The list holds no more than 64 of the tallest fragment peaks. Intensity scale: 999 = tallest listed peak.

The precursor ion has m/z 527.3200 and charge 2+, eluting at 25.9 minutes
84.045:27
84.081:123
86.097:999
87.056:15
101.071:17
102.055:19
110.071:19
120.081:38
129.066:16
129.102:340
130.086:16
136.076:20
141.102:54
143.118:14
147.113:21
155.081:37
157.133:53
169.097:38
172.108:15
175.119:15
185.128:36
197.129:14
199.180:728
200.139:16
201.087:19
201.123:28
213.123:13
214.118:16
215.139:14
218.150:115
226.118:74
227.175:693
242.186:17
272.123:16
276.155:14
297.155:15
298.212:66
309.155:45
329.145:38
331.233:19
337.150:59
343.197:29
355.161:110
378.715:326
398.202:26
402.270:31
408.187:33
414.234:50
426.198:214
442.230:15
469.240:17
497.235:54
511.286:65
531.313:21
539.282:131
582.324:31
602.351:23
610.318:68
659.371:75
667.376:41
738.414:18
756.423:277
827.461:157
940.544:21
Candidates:
- LLAPGAEAIKA [0.99]
Modifications: none
Calculated mass: 1052.6230 Da
Precursor mass error: +2.3 ppm
Explained intensity: 82%
Cleavages seen: 9 of 10
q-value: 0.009
From protein: Fructose-1,6-bisphosphate aldolase, class II (fba, C7G5D8)
Position in protein: 262-272
Termini: one end was not made by the enzyme
Labelled peaks:
  218.150 y2 +KA
  331.233 y3 +I
  402.270 y4 +A
  531.313 y5 +E
  602.351 y6 +A
  659.371 y7 +G
  756.423 y8 +P
  378.715 y8²⁺
  827.461 y9 +A
  414.234 y9²⁺
  940.544 y10 +L
  227.175 b2 +LL
  298.212 b3 +A
  200.139 y2-H2O
  201.123 y2-NH3
  738.414 y8-H2O
  199.180 a2
  101.071 internal-GA-CO
  129.066 internal-GA
  141.102 internal-AP-CO
  155.081 internal-PG
  157.133 internal-LA-CO
  169.097 internal-AP
  185.128 internal-LA
  201.087 internal-AE
  226.118 internal-APG
  242.186 internal-IK
  272.123 internal-AEA
  297.155 internal-APGA
  329.145 internal-GAEA
  355.161 internal-PGAE
  426.198 internal-PGAEA
  539.282 internal-PGAEAI
  84.045 E-H2O immonium
  84.081 K-NH3 immonium
  86.097 L/I immonium
  102.055 E immonium

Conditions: The sample is from Roseburia intestinalis L1-82. Proteins were subjected to digestion with trypsin. Note that the data were acquired on Q Exactive with HCD fragmentation.